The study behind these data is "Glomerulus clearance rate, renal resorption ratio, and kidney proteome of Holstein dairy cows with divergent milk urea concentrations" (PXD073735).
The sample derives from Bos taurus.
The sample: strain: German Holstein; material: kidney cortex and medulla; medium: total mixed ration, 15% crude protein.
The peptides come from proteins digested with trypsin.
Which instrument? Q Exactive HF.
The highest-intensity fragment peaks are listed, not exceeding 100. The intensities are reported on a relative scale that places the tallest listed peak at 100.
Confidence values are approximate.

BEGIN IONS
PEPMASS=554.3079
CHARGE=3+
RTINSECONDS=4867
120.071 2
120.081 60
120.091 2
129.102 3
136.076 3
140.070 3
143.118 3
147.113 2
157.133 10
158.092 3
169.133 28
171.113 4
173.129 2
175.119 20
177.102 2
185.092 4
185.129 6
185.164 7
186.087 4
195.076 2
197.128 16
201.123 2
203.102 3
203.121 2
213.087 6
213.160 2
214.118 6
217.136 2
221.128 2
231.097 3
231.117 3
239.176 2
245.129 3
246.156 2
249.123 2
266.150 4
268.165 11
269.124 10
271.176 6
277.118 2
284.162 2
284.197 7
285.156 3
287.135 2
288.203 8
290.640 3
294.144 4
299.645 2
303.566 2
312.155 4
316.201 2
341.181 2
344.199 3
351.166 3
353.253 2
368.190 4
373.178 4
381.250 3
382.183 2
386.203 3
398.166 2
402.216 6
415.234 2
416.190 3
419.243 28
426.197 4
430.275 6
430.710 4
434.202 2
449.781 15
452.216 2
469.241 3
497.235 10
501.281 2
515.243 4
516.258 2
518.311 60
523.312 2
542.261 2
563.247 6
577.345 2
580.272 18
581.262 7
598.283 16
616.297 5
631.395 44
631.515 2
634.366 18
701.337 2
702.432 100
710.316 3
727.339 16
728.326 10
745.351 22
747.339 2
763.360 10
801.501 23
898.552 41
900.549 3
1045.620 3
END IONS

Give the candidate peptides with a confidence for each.
* ETVNATFPVAIVMLR 0.99

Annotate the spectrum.
175.119  y1+
288.203  y2+
419.243  y3+
518.311  y4+
631.395  y5+
316.201  y5++
702.432  y6+
801.501  y7+
898.552  y8+
449.781  y8++
1045.620  y9+
523.312  y9++
231.097  b2+
515.243  b5+
616.297  b6+
763.360  b7+
158.092  y1-NH3+
271.176  y2-NH3+
402.216  y3-NH3+
501.281  y4-NH3+
213.087  b2-H2O+
312.155  b3-H2O+
426.197  b4-H2O+
497.235  b5-H2O+
598.283  b6-H2O+
745.351  b7-H2O+
203.102  a2+
143.118  int. VA-CO
157.133  int. AI-CO
169.133  int. PV-CO
171.113  int. VA
173.129  int. TV-CO
185.129  int. AI
185.164  int. IV-CO
186.087  int. NA
197.128  int. PV
201.123  int. TV
203.121  int. VM-CO
213.160  int. IV
214.118  int. VN
221.128  int. TF-CO
231.117  int. VM
245.129  int. FP
249.123  int. TF
268.165  int. PVA
269.124  int. NAT-H2O
284.197  int. VAI
285.156  int. VNA
287.135  int. NAT
344.199  int. FPV
381.250  int. PVAI
386.203  int. TVNA
415.234  int. FPVA
434.202  int. NATF
120.081  immonium F

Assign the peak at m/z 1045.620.
What appears at m/z 1045.620 is y9+, namely the last 9 residues (FPVAIVMLR), charge 1+.

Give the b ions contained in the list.
b2, b5, b6 and b7.

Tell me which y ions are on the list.
y1, y2, y3, y4, y5, y6, y7, y8 and y9.

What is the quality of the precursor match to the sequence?
0.0 ppm, based on a calculated m/z of 554.3079.